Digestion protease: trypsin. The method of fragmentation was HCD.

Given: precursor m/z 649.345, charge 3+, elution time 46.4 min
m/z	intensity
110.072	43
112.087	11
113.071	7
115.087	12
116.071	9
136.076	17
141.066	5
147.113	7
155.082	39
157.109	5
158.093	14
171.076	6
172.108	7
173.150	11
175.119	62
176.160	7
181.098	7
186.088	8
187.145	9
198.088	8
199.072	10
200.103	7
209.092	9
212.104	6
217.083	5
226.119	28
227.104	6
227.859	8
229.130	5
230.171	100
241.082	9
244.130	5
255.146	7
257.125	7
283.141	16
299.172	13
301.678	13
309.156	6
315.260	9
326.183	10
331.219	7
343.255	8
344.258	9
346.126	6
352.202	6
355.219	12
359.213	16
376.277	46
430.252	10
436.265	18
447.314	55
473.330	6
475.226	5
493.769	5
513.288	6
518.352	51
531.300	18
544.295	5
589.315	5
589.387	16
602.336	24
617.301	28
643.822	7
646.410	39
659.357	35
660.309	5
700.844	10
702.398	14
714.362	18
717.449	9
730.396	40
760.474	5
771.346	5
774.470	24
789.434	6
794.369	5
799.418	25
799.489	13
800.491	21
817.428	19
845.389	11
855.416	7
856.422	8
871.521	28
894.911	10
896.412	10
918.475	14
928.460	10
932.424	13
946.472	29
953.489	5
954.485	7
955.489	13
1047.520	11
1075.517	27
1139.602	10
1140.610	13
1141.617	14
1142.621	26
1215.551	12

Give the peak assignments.
m/z 376.277: y1 +K[TMT6plex]
m/z 447.314: y2 +A
m/z 518.352: y3 +A
m/z 589.387: y4 +A
m/z 646.410: y5 +G
m/z 717.449: y6 +A
m/z 774.470: y7 +G
m/z 871.521: y8 +P
m/z 436.265: y8(2+)
m/z 359.213: b1 +[TMT6plex]-Q[Deamidated]
m/z 430.252: b2 +A
m/z 531.300: b3 +T
m/z 602.336: b4 +A
m/z 659.357: b5 +G
m/z 730.396: b6 +A
m/z 817.428: b7 +S
m/z 946.472: b8 +E
m/z 1075.517: b9 +E
m/z 513.288: b3-18
m/z 799.418: b7-18
m/z 928.460: b8-18
m/z 331.219: a1
m/z 702.398: a6
m/z 789.434: a7
m/z 918.475: a8
m/z 1047.520: a9
m/z 186.088: GAG internal
m/z 200.103: AGA internal
m/z 226.119: PGA internal
m/z 244.130: ATA internal
m/z 257.125: GAGA internal
m/z 283.141: PGAG internal
m/z 346.126: SEE internal
m/z 230.171: intact tag

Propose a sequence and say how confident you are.
- [TMT6plex]-Q[Deamidated]ATAGASEEPGAGAAAK[TMT6plex]: 0.99

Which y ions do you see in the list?
y1, y2, y3, y4, y5, y6, y7 and y8.

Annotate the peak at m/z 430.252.
m/z 430.252 corresponds to b2, i.e. the first 2 residues (QA), charge 1+.

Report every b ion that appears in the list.
b1, b2, b3, b4, b5, b6, b7, b8 and b9.

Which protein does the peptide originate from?
DnaJ homolog l(2)tid, mitochondrial (l(2)tid, Q27237), residues 443 to 459; the same sequence is also encoded elsewhere (other genes: 1).